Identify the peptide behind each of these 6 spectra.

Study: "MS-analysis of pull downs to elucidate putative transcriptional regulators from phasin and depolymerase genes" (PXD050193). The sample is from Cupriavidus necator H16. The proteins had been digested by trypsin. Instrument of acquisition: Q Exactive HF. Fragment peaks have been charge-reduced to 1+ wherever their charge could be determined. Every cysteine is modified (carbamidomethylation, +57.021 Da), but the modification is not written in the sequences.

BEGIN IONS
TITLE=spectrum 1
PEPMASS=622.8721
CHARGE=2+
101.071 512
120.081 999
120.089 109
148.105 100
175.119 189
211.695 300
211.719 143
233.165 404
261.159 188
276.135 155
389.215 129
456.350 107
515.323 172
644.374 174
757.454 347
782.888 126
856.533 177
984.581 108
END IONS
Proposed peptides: {"LFQVLEGLGLR": "very strong"}
Neutral mass: 1243.730 Da
Peaks accounted for: 101.071 -> Imm-Q, 120.081 -> Imm-F, 175.119 -> y1, 233.165 -> a2, 261.159 -> b2, 276.135 -> internal-FQ, 389.215 -> b3, 515.323 -> y5, 644.374 -> y6, 757.454 -> y7, 856.533 -> y8, 984.581 -> y9

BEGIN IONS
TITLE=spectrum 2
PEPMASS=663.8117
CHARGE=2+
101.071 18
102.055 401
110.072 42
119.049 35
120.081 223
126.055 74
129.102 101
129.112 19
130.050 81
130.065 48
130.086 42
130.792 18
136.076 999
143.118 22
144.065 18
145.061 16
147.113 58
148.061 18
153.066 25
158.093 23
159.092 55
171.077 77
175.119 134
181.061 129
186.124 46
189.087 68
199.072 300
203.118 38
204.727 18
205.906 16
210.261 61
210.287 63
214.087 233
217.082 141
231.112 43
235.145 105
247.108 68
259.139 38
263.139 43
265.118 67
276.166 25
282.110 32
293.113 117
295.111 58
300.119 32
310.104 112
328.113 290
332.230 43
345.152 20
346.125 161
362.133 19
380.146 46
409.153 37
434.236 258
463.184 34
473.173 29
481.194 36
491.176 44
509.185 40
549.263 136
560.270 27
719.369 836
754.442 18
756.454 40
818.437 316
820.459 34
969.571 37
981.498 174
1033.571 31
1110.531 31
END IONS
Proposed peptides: {"ESEYVGLDSATR": "very strong"}
Neutral mass: 1325.609 Da
Peaks accounted for: 102.055 -> a1, 136.076 -> Imm-Y, 158.093 -> y1-17, 175.119 -> y1, 189.087 -> a2, 199.072 -> b2-18, 217.082 -> b2, 235.145 -> internal-YV-28, 259.139 -> y2-17, 263.139 -> internal-YV, 265.118 -> internal-EY-28, 276.166 -> y2, 293.113 -> internal-EY, 328.113 -> b3-18, 346.125 -> b3, 362.133 -> internal-SEY-18, 380.146 -> internal-SEY, 434.236 -> y4, 481.194 -> a4, 491.176 -> b4-18, 509.185 -> b4, 549.263 -> y5, 719.369 -> y7, 818.437 -> y8, 981.498 -> y9, 1110.531 -> y10

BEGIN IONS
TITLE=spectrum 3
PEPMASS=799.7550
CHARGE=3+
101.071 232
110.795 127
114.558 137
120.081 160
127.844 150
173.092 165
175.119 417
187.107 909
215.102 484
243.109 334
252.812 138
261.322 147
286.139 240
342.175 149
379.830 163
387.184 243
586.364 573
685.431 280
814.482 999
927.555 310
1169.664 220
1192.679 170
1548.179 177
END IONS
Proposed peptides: {"DVATWNNLTNVNQIEVGQLLR": "strong"}
Neutral mass: 2396.243 Da
Peaks accounted for: 101.071 -> Imm-Q, 173.092 -> internal-AT, 175.119 -> y1, 187.107 -> a2, 215.102 -> b2, 243.109 -> internal-NQ, 286.139 -> b3, 342.175 -> internal-NNL, 387.184 -> b4, 586.364 -> y5, 685.431 -> y6, 814.482 -> y7, 927.555 -> y8, 1169.664 -> y10

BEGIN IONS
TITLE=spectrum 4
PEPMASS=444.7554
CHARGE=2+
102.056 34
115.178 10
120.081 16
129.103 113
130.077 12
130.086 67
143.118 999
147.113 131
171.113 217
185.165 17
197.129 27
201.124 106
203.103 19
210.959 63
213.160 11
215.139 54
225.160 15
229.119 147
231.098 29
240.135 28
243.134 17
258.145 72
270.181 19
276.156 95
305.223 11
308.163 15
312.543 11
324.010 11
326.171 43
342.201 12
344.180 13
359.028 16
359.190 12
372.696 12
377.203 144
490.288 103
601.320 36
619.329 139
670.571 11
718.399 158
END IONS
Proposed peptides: {"GLVEITEK": "very strong"}
Neutral mass: 887.496 Da
Peaks accounted for: 102.056 -> Imm-E, 129.103 -> y1-18, 130.086 -> y1-17, 143.118 -> a2, 147.113 -> y1, 171.113 -> b2, 185.165 -> internal-LV-28, 197.129 -> internal-IT-18, 201.124 -> internal-VE-28, 203.103 -> internal-TE-28, 213.160 -> internal-LV, 215.139 -> internal-IT, 229.119 -> internal-VE, 231.098 -> internal-TE, 243.134 -> internal-EI, 258.145 -> y2-18, 270.181 -> b3, 276.156 -> y2, 326.171 -> internal-EIT-18, 342.201 -> internal-LVE, 344.180 -> internal-EIT, 359.190 -> y3-18, 377.203 -> y3, 490.288 -> y4, 601.320 -> y5-18, 619.329 -> y5, 718.399 -> y6

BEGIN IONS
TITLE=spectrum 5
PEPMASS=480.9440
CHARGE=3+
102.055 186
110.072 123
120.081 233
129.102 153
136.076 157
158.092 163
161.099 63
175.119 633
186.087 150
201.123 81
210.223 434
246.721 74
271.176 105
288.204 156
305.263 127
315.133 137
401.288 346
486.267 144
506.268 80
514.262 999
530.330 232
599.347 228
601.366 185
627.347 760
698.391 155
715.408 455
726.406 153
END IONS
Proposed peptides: {"RVEEIVNAEILR": "very strong"}
Neutral mass: 1439.810 Da
Peaks accounted for: 102.055 -> Imm-E, 120.081 -> b2-17(2+), 158.092 -> y1-17, 175.119 -> y1, 186.087 -> internal-NA, 271.176 -> y2-17, 288.204 -> y2, 315.133 -> internal-NAE, 401.288 -> y3, 486.267 -> a4, 514.262 -> b4, 530.330 -> y4, 599.347 -> a5, 601.366 -> y5, 627.347 -> b5, 698.391 -> y6-17, 715.408 -> y6

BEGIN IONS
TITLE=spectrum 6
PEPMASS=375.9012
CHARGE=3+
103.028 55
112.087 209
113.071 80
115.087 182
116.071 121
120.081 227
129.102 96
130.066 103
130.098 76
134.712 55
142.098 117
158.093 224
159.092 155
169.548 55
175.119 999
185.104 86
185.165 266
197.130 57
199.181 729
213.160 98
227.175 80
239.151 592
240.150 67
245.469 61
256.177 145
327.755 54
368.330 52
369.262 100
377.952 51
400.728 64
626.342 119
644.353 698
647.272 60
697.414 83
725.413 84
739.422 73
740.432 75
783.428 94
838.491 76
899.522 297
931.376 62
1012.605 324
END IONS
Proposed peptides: {"LLVRPSWVR": "very strong"}
Neutral mass: 1124.682 Da
Peaks accounted for: 112.087 -> Imm-R-17, 158.093 -> y1-17, 159.092 -> Imm-W, 175.119 -> y1, 185.165 -> internal-LV-28, 199.181 -> a2, 213.160 -> internal-LV, 227.175 -> b2, 256.177 -> y2-18, 369.262 -> internal-LVR, 400.728 -> y6(2+), 626.342 -> y5-18, 644.353 -> y5, 783.428 -> y6-17, 899.522 -> y7, 1012.605 -> y8